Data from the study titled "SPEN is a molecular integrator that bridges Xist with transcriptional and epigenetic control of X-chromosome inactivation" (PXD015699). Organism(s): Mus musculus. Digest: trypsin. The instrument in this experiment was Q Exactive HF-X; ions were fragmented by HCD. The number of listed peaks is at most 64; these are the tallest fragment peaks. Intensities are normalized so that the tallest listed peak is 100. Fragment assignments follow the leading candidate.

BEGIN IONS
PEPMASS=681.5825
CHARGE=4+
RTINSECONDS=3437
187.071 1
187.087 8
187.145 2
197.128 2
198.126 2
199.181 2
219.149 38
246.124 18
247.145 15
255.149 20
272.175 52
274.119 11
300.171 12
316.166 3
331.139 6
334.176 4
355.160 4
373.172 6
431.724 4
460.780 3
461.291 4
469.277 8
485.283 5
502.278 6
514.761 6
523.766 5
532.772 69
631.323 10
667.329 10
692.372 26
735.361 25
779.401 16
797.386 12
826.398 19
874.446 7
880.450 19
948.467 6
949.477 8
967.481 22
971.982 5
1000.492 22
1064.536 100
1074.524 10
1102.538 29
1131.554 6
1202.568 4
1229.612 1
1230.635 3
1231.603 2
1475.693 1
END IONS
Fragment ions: y2 = 272.175, y4 = 502.278, y5 = 631.323, y5²⁺ = 316.166, y7 = 874.446, y9 = 1131.554, y17²⁺ = 971.982, y18²⁺ = 1000.492, y18³⁺ = 667.329, y20²⁺ = 1102.538, y20³⁺ = 735.361, y21³⁺ = 797.386, y22³⁺ = 826.398, b2 = 247.145, b3 = 334.176, y2-NH3 = 255.149, a2 = 219.149, internal VP = 197.128, internal SW-CO = 246.124, internal SW = 274.119, internal SWG = 331.139, internal KDE-H2O = 355.160, internal KDE = 373.172
Suggested sequence: VFSWGFGGYGRLGHAEQKDEMVPR
How sure: 90%
Mods: none
Share of listed intensity explained: 49%
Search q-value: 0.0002
Protein: Protein RCC2 (Rcc2, Q8BK67)
Protein positions: 349-372
Protein's organism: Mus musculus
Order not shown by the fragments: V1-F2, G5-F6, G8-A15, E16-Q17, K18-D19, M21-V22, P23-R24